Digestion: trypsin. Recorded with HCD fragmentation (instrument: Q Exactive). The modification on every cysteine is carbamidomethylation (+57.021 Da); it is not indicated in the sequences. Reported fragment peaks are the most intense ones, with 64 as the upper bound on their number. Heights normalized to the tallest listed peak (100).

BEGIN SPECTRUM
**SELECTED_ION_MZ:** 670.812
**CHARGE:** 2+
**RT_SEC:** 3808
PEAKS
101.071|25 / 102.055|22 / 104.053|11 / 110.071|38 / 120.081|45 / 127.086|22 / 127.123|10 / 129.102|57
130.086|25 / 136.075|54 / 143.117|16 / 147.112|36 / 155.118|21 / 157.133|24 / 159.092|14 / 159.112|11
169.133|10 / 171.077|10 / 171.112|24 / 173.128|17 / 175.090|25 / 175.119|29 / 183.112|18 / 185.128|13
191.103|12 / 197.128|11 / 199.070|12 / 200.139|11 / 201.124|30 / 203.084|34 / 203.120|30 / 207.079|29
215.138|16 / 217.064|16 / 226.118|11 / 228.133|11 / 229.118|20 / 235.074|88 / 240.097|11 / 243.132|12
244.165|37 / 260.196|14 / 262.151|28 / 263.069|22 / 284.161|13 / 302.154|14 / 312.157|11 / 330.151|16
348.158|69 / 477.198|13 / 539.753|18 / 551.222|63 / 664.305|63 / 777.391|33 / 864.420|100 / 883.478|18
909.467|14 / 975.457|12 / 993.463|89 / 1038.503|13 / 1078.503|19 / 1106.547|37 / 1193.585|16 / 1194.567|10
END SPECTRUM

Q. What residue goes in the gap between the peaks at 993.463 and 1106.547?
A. With a residue mass of 113.084, leucine or isoleucine (L/I) matches the gap of 113.084.

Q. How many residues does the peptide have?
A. Number of residues: 11.

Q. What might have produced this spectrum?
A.
1. M(ox)SLESLICESR - near certain

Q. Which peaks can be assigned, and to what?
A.
864.42	y7
993.46	y8
235.07	b2
348.16	b3
551.22	y4
664.31	y5
1106.55	y9
777.39	y6
201.12	int. SL
175.12	y1
207.08	a2
262.15	y2
102.06	immonium E
183.11	int. SL-H2O
173.13	int. SL-CO
215.14	int. LE-CO
217.06	b2-H2O
1193.59	y10
330.15	b3-H2O
477.20	b4
284.16	b3-CH4SO
243.13	int. LE
975.46	y8-H2O
104.05	immonium M
171.08	b2-CH4SO